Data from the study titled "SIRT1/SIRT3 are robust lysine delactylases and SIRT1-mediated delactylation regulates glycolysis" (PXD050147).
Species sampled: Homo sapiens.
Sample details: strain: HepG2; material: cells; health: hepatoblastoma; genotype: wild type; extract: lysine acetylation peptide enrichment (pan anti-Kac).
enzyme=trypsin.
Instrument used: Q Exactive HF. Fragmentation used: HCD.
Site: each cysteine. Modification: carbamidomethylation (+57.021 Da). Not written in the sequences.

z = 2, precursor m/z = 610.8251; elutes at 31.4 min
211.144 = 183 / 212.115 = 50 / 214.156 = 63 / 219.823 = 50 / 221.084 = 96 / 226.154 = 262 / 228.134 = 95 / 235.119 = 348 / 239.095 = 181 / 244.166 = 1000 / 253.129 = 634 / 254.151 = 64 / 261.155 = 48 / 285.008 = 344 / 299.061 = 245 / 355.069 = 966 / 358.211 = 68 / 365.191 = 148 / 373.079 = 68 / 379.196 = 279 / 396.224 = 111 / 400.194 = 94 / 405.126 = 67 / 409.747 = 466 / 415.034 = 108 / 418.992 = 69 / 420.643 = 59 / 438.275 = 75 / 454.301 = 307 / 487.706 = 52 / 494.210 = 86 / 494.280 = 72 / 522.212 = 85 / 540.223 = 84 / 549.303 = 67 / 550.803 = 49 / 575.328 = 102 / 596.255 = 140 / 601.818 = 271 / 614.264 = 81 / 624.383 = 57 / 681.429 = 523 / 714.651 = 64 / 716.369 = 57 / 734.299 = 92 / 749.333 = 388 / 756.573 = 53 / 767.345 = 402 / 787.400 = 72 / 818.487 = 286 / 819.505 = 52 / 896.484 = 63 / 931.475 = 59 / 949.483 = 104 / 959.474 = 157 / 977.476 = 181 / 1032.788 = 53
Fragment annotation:
ion	m/z
y2	244.166
y4	454.301
y6	681.429
y7	818.487
y7^2	409.747
b4	540.223
b6	767.345
b8	977.476
y2-H2O	226.154
b4-H2O	522.212
b6-H2O	749.333
b8-H2O	959.474
a8	949.483
parent-H2O^2	601.818
internal PL	211.144
internal GK(+42.01)	228.134
internal HGK(+42.01)	365.191
Suggested sequence: ESWHGK(+42.01)PLPK
Confidence: 0.90
PTMs: acetylation on K6
Chemical formula: C57H85N15O15
Theoretical neutral mass: 1219.6350 Da
Precursor error: +0.6 ppm
Cleavages seen: 4 of 9
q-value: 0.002
From protein: Transketolase (TKT, P29401)
Organism: Homo sapiens
Precursor neutral mass: 1219.636 Da
Residues whose order the peaks leave open: E1-W3, G5-K6, P7-L8, P9-K10